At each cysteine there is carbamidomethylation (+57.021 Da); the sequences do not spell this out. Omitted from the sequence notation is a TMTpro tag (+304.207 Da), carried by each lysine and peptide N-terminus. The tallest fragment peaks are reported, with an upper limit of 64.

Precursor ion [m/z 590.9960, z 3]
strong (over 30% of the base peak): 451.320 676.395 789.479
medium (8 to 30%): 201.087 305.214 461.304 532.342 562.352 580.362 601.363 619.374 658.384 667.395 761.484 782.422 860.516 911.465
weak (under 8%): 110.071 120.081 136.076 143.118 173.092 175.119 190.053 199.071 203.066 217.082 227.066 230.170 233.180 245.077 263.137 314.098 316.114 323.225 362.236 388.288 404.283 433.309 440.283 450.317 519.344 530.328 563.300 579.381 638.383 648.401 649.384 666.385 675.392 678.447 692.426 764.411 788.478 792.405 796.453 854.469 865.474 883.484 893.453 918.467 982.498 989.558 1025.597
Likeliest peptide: GVASGLAEDSEK
Reliability: 99%
PTMs: only the fixed ones; Backbone bonds with an ion: 11 of 11; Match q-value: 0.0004; Organism: Rattus norvegicus; Measured neutral mass: 1769.966 Da; Order not fixed by the main ion series: none
Annotated peaks:
* 451.32 = y1
* 580.36 = y2
* 667.40 = y3
* 782.42 = y4
* 911.47 = y5
* 982.50 = y6
* 362.24 = b1
* 461.30 = b2
* 532.34 = b3
* 619.37 = b4
* 676.40 = b5
* 789.48 = b6
* 860.52 = b7
* 989.56 = b8
* 562.35 = y2-H2O
* 649.38 = y3-H2O
* 764.41 = y4-H2O
* 893.45 = y5-H2O
* 601.36 = b4-H2O
* 658.38 = b5-H2O
* 433.31 = a2
* 648.40 = a5
* 761.48 = a6
* 173.09 = int. AE-CO
* 199.07 = int. SE-H2O
* 201.09 = int. AE
* 203.07 = int. DS
* 217.08 = int. SE
* 227.07 = int. ED-H2O
* 245.08 = int. ED
* 316.11 = int. AED
* 305.21 = cleaved tag

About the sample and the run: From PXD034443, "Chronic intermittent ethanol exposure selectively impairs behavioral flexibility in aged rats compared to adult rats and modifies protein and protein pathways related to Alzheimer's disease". This sample is of Rattus norvegicus origin. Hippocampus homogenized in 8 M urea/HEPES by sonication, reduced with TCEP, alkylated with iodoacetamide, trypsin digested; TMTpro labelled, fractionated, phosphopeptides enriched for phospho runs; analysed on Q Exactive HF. Recorded for this sample: material: hippocampus; time: young adult (8 weeks old at start); tmt mix: ethanol gavage and water gavage rats; fraction: 18. The proteins had been digested by trypsin. The mass spectrometer was Q Exactive HF.